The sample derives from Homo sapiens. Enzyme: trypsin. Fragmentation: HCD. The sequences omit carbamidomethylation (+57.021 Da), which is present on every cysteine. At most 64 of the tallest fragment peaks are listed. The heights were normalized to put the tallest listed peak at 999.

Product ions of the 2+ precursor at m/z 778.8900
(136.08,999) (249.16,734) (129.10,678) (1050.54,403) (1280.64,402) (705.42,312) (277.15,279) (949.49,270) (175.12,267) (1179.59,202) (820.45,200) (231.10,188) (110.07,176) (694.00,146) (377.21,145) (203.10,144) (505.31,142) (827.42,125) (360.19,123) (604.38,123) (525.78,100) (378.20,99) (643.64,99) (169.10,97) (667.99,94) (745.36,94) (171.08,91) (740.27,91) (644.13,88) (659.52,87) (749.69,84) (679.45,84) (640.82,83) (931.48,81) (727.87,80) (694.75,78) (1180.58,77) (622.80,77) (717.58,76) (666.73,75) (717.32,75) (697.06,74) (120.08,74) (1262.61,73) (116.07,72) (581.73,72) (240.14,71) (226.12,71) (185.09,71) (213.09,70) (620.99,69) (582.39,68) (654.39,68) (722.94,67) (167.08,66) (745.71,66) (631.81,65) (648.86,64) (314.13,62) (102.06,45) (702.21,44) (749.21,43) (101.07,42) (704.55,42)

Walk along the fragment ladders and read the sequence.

Since the precursor at m/z 778.8900 has charge 2+, its neutral mass is 1555.765 Da.

y ions, from the C-terminus, starting at water plus a proton (19.018):
y1 175.12: +156.10 = R
y3 377.21: +202.09 = maybe A + M, or T + T; order not shown
y4 505.31: +128.10 = K
y5 604.38: +99.07 = V
y6 705.42: +101.04 = T
y7 820.45: +115.03 = D
y8 949.49: +129.04 = E
y9 1050.54: +101.05 = T
y10 1179.59: +129.05 = E
y11 1280.64: +101.05 = T
Step from the final y ion to the whole peptide (MH+): 276.13 = maybe L/I + Y; order not shown

Starting from a proton (1.007), the b series reads from the N-terminus:
b2 277.15: +276.14 = maybe L/I + Y; order not shown
b3 378.20: +101.05 = T
b? 1180.58: +802.38 = a stretch that the mass alone does not identify
The whole peptide (MH+ - H2O) lies 358.18 above the last b ion, matching a stretch that the mass alone does not identify

Together the steps give <gap 276.14>TETEDTVK<gap 202.09>R, with each open stretch written as its mass.

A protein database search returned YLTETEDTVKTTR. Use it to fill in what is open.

YL accounts for the 276.14 gap (calc. 276.147).
TT accounts for the 202.09 gap (calc. 202.095).
Its calculated mass is 1555.773 Da, and the precursor gives 1555.765.

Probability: 0.90
What each peak is:
immonium E	102.06
immonium Y	136.08
y1	175.12
internal-TT-H2O	185.09
internal-TT	203.10
internal-TE-H2O	213.09
internal-TE	231.10
a2	249.16
b2	277.15
b3-H2O	360.19
y3	377.21
b3	378.20
y4	505.31
y9^2+	525.78
y5	604.38
y11-H2O^2+	631.81
y11^2+	640.82
y6	705.42
y7	820.45
y8-H2O	931.48
y8	949.49
y9	1050.54
y10	1179.59
b10	1180.58
y11-H2O	1262.61
y11	1280.64